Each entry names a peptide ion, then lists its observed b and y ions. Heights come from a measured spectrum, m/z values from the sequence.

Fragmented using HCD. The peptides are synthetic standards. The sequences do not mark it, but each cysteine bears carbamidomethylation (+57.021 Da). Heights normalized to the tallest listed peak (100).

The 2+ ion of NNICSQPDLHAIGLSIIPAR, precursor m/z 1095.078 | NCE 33
- mz=175.119; ab=23; assignment=y1
- mz=229.093; ab=75; assignment=b2
- mz=246.156; ab=4; assignment=y2
- mz=342.177; ab=54; assignment=b3
- mz=343.209; ab=54; assignment=y3
- mz=456.293; ab=17; assignment=y4
- mz=502.208; ab=7; assignment=b4
- mz=569.377; ab=4; assignment=y5
- mz=656.409; ab=11; assignment=y6
- mz=736.933; ab=9; assignment=y14^2
- mz=769.493; ab=5; assignment=y7
- mz=826.515; ab=36; assignment=y8
- mz=924.493; ab=6; assignment=y17^2
- mz=939.599; ab=26; assignment=y9
- mz=981.035; ab=7; assignment=y18^2
- mz=1010.636; ab=42; assignment=y10
- mz=1147.695; ab=38; assignment=y11
- mz=1179.521; ab=10; assignment=b10
- mz=1250.558; ab=9; assignment=b11
- mz=1260.779; ab=27; assignment=y12
- mz=1363.642; ab=9; assignment=b12
- mz=1375.806; ab=8; assignment=y13
- mz=1472.858; ab=100; assignment=y14
- mz=1600.917; ab=6; assignment=y15
- mz=1687.949; ab=12; assignment=y16
- mz=1847.980; ab=7; assignment=y17

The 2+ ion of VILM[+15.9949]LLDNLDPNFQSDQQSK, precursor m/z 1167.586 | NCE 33
- mz=147.113; ab=6; assignment=y1
- mz=213.160; ab=25; assignment=b2
- mz=234.145; ab=7; assignment=y2
- mz=326.244; ab=25; assignment=b3
- mz=362.203; ab=9; assignment=y3
- mz=473.279; ab=36; assignment=b4
- mz=490.262; ab=10; assignment=y4
- mz=586.363; ab=19; assignment=b5
- mz=605.289; ab=10; assignment=y5
- mz=692.321; ab=36; assignment=y6
- mz=814.474; ab=4; assignment=b7
- mz=820.380; ab=17; assignment=y7
- mz=928.517; ab=4; assignment=b8
- mz=967.448; ab=11; assignment=y8
- mz=1041.601; ab=6; assignment=b9
- mz=1081.491; ab=9; assignment=y9
- mz=1178.544; ab=100; assignment=y10
- mz=1293.571; ab=21; assignment=y11
- mz=1406.655; ab=7; assignment=y12
- mz=1520.698; ab=8; assignment=y13
- mz=1635.724; ab=7; assignment=y14
- mz=1748.809; ab=6; assignment=y15

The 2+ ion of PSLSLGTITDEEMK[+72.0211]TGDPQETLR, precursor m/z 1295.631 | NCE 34
- mz=175.119; ab=12; assignment=y1
- mz=185.092; ab=12; assignment=b2
- mz=298.176; ab=7; assignment=b3
- mz=385.208; ab=9; assignment=b4
- mz=389.251; ab=7; assignment=y3
- mz=498.292; ab=2; assignment=b5
- mz=518.293; ab=2; assignment=y4
- mz=555.314; ab=2; assignment=b6
- mz=656.361; ab=2; assignment=b7
- mz=743.405; ab=100; assignment=y6
- mz=915.453; ab=5; assignment=y8
- mz=1016.501; ab=8; assignment=y9
- mz=1216.617; ab=5; assignment=y10
- mz=1347.657; ab=6; assignment=y11
- mz=1476.700; ab=3; assignment=y12
- mz=1605.742; ab=4; assignment=y13
- mz=1720.769; ab=3; assignment=y14
- mz=1821.817; ab=5; assignment=y15
- mz=1934.901; ab=2; assignment=y16

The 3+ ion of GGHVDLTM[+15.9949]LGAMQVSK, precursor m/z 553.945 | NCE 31
- mz=147.113; ab=70; assignment=y1
- mz=234.145; ab=46; assignment=y2
- mz=252.109; ab=19; assignment=b3
- mz=296.660; ab=8; assignment=y5^2
- mz=333.213; ab=45; assignment=y3
- mz=340.672; ab=10; assignment=b7^2
- mz=351.178; ab=28; assignment=b4
- mz=360.689; ab=5; assignment=y7^2
- mz=414.189; ab=29; assignment=b8^2
- mz=417.231; ab=10; assignment=y8^2
- mz=461.272; ab=12; assignment=y4
- mz=466.204; ab=19; assignment=b5
- mz=470.731; ab=9; assignment=b9^2
- mz=490.749; ab=5; assignment=y9^2
- mz=499.242; ab=12; assignment=b10^2
- mz=579.289; ab=12; assignment=b6
- mz=592.312; ab=25; assignment=y5
- mz=663.349; ab=64; assignment=y6
- mz=680.336; ab=31; assignment=b7
- mz=720.371; ab=100; assignment=y7
- mz=827.372; ab=23; assignment=b8
- mz=833.455; ab=47; assignment=y8
- mz=940.456; ab=1; assignment=b9
- mz=980.490; ab=6; assignment=y9
- mz=997.477; ab=2; assignment=b10
- mz=1068.514; ab=2; assignment=b11

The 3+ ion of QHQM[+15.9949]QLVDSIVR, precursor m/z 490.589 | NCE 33
- mz=175.119; ab=23; assignment=y1
- mz=197.595; ab=1; assignment=b3^2
- mz=266.125; ab=8; assignment=b2
- mz=271.113; ab=13; assignment=b4^2
- mz=274.187; ab=8; assignment=y2
- mz=335.142; ab=11; assignment=b5^2
- mz=387.271; ab=8; assignment=y3
- mz=391.684; ab=1; assignment=b6^2
- mz=394.183; ab=8; assignment=b3
- mz=474.303; ab=53; assignment=y4
- mz=541.219; ab=20; assignment=b4
- mz=589.330; ab=100; assignment=y5
- mz=669.277; ab=28; assignment=b5
- mz=688.399; ab=58; assignment=y6
- mz=782.361; ab=10; assignment=b6
- mz=801.483; ab=10; assignment=y7
- mz=929.541; ab=1; assignment=y8

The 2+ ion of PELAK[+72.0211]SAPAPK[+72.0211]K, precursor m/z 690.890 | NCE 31
- mz=147.113; ab=19; assignment=y1
- mz=227.103; ab=83; assignment=b2
- mz=340.187; ab=54; assignment=b3
- mz=347.229; ab=10; assignment=y2
- mz=349.690; ab=1; assignment=b6^2
- mz=411.224; ab=24; assignment=b4
- mz=444.282; ab=100; assignment=y3
- mz=485.782; ab=4; assignment=y8^2
- mz=515.319; ab=8; assignment=y4
- mz=517.779; ab=1; assignment=b10^2
- mz=521.301; ab=2; assignment=y9^2
- mz=577.843; ab=3; assignment=y10^2
- mz=611.340; ab=18; assignment=b5
- mz=612.372; ab=68; assignment=y5
- mz=683.409; ab=23; assignment=y6
- mz=698.372; ab=7; assignment=b6
- mz=769.409; ab=9; assignment=b7
- mz=770.441; ab=55; assignment=y7
- mz=866.462; ab=4; assignment=b8
- mz=937.499; ab=8; assignment=b9
- mz=970.557; ab=25; assignment=y8
- mz=1041.594; ab=30; assignment=y9
- mz=1154.678; ab=26; assignment=y10
- mz=1234.668; ab=2; assignment=b11
- mz=1283.721; ab=8; assignment=y11

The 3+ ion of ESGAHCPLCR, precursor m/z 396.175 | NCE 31
- mz=168.078; ab=3; assignment=y2^2
- mz=175.119; ab=79; assignment=y1
- mz=224.620; ab=1; assignment=y3^2
- mz=273.147; ab=7; assignment=y4^2
- mz=335.150; ab=100; assignment=y2
- mz=353.162; ab=17; assignment=y5^2
- mz=421.692; ab=48; assignment=y6^2
- mz=448.234; ab=31; assignment=y3
- mz=457.210; ab=9; assignment=y7^2
- mz=485.721; ab=67; assignment=y8^2
- mz=529.237; ab=32; assignment=y9^2
- mz=545.286; ab=93; assignment=y4
- mz=705.317; ab=43; assignment=y5
- mz=842.376; ab=6; assignment=y6

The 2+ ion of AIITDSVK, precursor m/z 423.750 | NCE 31
- mz=147.113; ab=100; assignment=y1
- mz=185.128; ab=16; assignment=b2
- mz=246.181; ab=3; assignment=y2
- mz=298.213; ab=1; assignment=b3
- mz=331.690; ab=3; assignment=y6^2
- mz=333.213; ab=5; assignment=y3
- mz=399.260; ab=1; assignment=b4
- mz=448.240; ab=5; assignment=y4
- mz=514.287; ab=1; assignment=b5
- mz=549.288; ab=23; assignment=y5
- mz=601.319; ab=1; assignment=b6
- mz=662.372; ab=55; assignment=y6
- mz=700.388; ab=1; assignment=b7
- mz=775.456; ab=1; assignment=y7

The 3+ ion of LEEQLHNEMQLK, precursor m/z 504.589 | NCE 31
- mz=147.113; ab=79; assignment=y1
- mz=243.134; ab=78; assignment=b2
- mz=260.197; ab=60; assignment=y2
- mz=372.177; ab=19; assignment=b3
- mz=388.255; ab=13; assignment=y3
- mz=450.224; ab=57; assignment=y7^2
- mz=500.235; ab=5; assignment=b4
- mz=506.766; ab=17; assignment=y8^2
- mz=519.296; ab=27; assignment=y4
- mz=570.795; ab=21; assignment=y9^2
- mz=635.316; ab=92; assignment=y10^2
- mz=648.339; ab=16; assignment=y5
- mz=683.327; ab=6; assignment=b11^2
- mz=699.838; ab=100; assignment=y11^2
- mz=750.378; ab=4; assignment=b6
- mz=762.381; ab=61; assignment=y6
- mz=899.440; ab=59; assignment=y7
- mz=1012.524; ab=31; assignment=y8
- mz=1124.504; ab=26; assignment=b9
- mz=1140.583; ab=4; assignment=y9
- mz=1252.563; ab=2; assignment=b10

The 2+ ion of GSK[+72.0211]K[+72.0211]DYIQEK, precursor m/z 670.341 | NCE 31
- mz=145.061; ab=18; assignment=b2
- mz=147.113; ab=92; assignment=y1
- mz=276.155; ab=35; assignment=y2
- mz=345.177; ab=46; assignment=b3
- mz=404.214; ab=43; assignment=y3
- mz=498.256; ab=1; assignment=y7^2
- mz=517.298; ab=31; assignment=y4
- mz=545.293; ab=12; assignment=b4
- mz=597.288; ab=7; assignment=b9^2
- mz=598.314; ab=48; assignment=y8^2
- mz=641.830; ab=10; assignment=y9^2
- mz=660.320; ab=8; assignment=b5
- mz=680.361; ab=46; assignment=y5
- mz=795.388; ab=100; assignment=y6
- mz=823.383; ab=14; assignment=b6
- mz=936.467; ab=11; assignment=b7
- mz=995.504; ab=94; assignment=y7
- mz=1195.620; ab=12; assignment=y8

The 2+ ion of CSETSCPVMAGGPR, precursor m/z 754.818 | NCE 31
- mz=175.119; ab=41; assignment=y1
- mz=248.070; ab=32; assignment=b2
- mz=272.172; ab=8; assignment=y2
- mz=329.193; ab=4; assignment=y3
- mz=377.113; ab=24; assignment=b3
- mz=386.215; ab=20; assignment=y4
- mz=392.710; ab=3; assignment=y8^2
- mz=457.252; ab=26; assignment=y5
- mz=472.726; ab=3; assignment=y9^2
- mz=478.160; ab=17; assignment=b4
- mz=565.192; ab=6; assignment=b5
- mz=588.292; ab=25; assignment=y6
- mz=631.287; ab=3; assignment=y12^2
- mz=674.803; ab=1; assignment=y13^2
- mz=687.361; ab=6; assignment=y7
- mz=725.223; ab=2; assignment=b6
- mz=784.413; ab=100; assignment=y8
- mz=921.344; ab=1; assignment=b8
- mz=944.444; ab=42; assignment=y9
- mz=1031.476; ab=27; assignment=y10
- mz=1132.524; ab=30; assignment=y11
- mz=1261.566; ab=11; assignment=y12
- mz=1348.598; ab=2; assignment=y13